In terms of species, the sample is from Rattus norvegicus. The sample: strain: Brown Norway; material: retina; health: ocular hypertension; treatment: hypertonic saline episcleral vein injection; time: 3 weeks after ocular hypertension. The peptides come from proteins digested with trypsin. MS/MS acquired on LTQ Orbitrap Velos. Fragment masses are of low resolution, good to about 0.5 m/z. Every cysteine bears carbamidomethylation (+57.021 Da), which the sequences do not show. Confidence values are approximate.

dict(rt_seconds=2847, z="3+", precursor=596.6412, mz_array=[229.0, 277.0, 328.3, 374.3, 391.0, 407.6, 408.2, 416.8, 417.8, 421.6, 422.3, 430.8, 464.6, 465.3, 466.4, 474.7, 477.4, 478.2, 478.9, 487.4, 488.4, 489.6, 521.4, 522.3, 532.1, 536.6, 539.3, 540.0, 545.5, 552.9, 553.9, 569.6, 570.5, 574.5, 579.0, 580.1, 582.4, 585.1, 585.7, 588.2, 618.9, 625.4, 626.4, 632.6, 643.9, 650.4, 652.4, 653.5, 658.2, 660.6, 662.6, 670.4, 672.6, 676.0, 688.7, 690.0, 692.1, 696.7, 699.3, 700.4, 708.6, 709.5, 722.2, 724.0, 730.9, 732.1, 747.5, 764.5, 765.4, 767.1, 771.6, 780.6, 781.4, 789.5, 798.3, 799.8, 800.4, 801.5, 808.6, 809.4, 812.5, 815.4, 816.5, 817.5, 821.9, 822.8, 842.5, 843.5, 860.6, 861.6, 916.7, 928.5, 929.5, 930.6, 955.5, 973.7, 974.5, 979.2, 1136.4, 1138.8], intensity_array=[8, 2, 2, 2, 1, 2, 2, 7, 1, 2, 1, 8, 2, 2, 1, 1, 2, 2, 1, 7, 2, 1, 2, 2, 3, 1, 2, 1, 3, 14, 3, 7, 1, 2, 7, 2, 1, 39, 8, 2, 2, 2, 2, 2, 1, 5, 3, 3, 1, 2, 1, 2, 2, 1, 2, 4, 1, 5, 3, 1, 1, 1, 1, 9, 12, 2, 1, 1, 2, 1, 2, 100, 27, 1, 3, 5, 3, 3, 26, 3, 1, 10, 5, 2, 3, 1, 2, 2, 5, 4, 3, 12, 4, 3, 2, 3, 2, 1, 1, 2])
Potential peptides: {"TASIYNPIIYIM[Oxidation]MNK": 0.55, "TASIYNPIIYIMM[Oxidation]NK": 0.40}
Localization is not certain.
Protein match: Rhodopsin (Rho, P51489)
Residues: 297-311
Species: Rattus norvegicus
Peak assignments for the first candidate:
| m/z | ion |
|---|---|
| 430.8 | b8++ |
| 487.4 | b9++ |
| 522.3 | y4-NH3+ |
| 625.4 | b11++ |
| 650.4 | b6+ |
| 652.4 | y5+ |
| 808.6 | y13++ |
| 815.4 | y6+ |
| 816.5 | y6+ M+1 |
| 860.6 | b8+ |
| 861.6 | b8+ M+1 |
| 928.5 | y7+ |
| 929.5 | y7+ M+1 |
| 973.7 | b9+ |
| 974.5 | b9+ M+1 |